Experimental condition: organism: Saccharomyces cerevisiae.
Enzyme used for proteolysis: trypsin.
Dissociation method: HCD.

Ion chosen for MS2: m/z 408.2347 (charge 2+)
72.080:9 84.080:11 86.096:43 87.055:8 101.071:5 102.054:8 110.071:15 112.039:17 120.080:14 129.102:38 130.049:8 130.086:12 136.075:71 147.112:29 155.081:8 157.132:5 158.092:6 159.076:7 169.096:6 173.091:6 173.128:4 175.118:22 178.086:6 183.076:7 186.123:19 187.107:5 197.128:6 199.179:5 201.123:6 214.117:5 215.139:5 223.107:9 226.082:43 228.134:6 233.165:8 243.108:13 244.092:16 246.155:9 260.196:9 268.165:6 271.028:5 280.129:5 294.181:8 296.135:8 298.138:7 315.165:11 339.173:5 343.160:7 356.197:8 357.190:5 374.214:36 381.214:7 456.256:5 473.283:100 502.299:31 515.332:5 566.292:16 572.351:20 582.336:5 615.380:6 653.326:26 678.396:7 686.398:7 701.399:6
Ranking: {"EAIGNAIK": "95%"}
Precursor error: -0.0 ppm | Explained intensity: 24% | Bonds covered: 4 of 7 | Neutral mass: 814.455 Da | Residues the ladder does not order: E1-A2, G4-A6
Assignments:
86.096 → imm(L/I)
129.102 → y1-H2O
502.299 → y5
147.112 → y1
130.086 → y1-NH3
84.080 → imm(K-NH3)
260.196 → y2
87.055 → imm(N)
102.054 → a1
183.076 → b2-H2O
615.380 → y6
173.091 → a2